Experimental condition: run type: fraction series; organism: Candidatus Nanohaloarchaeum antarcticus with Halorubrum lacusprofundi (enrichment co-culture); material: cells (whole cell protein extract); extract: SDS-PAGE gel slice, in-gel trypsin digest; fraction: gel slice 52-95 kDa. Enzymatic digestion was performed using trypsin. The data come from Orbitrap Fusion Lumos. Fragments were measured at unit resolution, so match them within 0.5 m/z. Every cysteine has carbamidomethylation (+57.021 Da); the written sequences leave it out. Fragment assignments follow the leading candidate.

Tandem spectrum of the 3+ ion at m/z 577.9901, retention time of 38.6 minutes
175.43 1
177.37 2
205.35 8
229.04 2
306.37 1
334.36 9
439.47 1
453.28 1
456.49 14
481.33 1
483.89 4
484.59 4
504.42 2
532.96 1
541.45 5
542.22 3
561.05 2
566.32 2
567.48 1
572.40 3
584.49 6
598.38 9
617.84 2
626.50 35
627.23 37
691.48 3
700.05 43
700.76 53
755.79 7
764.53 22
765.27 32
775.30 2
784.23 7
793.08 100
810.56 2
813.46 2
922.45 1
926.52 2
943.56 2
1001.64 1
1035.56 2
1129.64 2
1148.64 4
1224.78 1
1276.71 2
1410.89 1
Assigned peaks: 177.37 = a2; 205.35 = b2; 334.36 = b3; 456.49 = y4; 481.33 = b4; 483.89 = y8++; 541.45 = y9++; 572.40 = p-H2O+++; 584.49 = y5; 626.50 = y11++; 700.05 = y12++; 755.79 = y13-H2O++; 764.53 = y13++; 784.23 = y14-H2O++; 793.08 = y14++; 810.56 = y7; 1035.56 = b9; 1148.64 = b10
Sequences that fit:
* FGEFGLDRLLQPAIR (very strong, 99%)
Molecular formula: C80H126N22O21 | Mass error: +1.0 ppm | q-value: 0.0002 | Precursor neutral mass: 1730.948 Da